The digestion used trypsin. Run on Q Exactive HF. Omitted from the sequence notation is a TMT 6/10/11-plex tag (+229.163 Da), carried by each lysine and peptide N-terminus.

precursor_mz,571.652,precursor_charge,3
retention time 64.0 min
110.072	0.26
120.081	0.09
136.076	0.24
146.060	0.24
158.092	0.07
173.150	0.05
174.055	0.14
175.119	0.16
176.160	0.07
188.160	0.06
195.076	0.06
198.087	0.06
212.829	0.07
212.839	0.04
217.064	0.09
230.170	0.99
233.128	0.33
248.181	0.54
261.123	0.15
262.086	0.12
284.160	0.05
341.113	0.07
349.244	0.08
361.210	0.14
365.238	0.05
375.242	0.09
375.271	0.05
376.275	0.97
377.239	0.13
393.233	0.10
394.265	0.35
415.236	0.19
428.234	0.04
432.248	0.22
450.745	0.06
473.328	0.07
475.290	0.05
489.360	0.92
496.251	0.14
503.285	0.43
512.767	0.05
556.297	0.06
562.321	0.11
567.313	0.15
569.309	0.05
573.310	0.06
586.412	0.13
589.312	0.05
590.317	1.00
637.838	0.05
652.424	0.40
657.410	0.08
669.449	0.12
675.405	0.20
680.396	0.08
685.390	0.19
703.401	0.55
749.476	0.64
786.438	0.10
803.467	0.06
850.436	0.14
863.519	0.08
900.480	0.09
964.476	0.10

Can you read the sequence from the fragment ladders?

For the precursor at m/z 571.652 in charge state 3+, the neutral mass is 1711.934 Da.

y series from the C-terminal end, starting value H2O + H+ (19.018):
y1 376.275: +357.257 = K(+229.16)
y2 489.360: +113.085 = L/I
y3 652.424: +163.064 = Y
y4 749.476: +97.052 = P
y5 863.519: +114.043 = N
Beyond the last y ion, up to the whole peptide (MH+): 849.42 = an unread stretch

b series, N-terminal end first, starting from the mass of a proton (1.007):
b1 361.210: +360.203 = M with the terminal +229.16
b2 432.248: +71.038 = A
b3 503.285: +71.037 = A
b4 590.317: +87.032 = S
b5 703.401: +113.084 = L/I
b6 850.436: +147.035 = M(+15.99)
b7 964.476: +114.040 = N

The matched peptide reads MAASIM(+15.99)NPYIK and has a calculated mass of 1711.941 Da. Caveat: nothing in these steps tells L from I.

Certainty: 99%
Peak assignments:
- imm Y, 136.076
- cleaved tag, 230.170
- IM(+15.99)-28 internal, 233.128
- IM(+15.99) internal, 261.123
- M(+15.99)N internal, 262.086
- b1, 361.210
- y4(2+), 375.242
- y1, 376.275
- b2, 432.248
- a3, 475.290
- y2, 489.360
- b3, 503.285
- y7(2+), 562.321
- b4, 590.317
- y3, 652.424
- a5, 675.405
- b5-18, 685.390
- b5, 703.401
- y4, 749.476
- b6-64, 786.438
- b6, 850.436
- y5, 863.519
- b7-64, 900.480
- b7, 964.476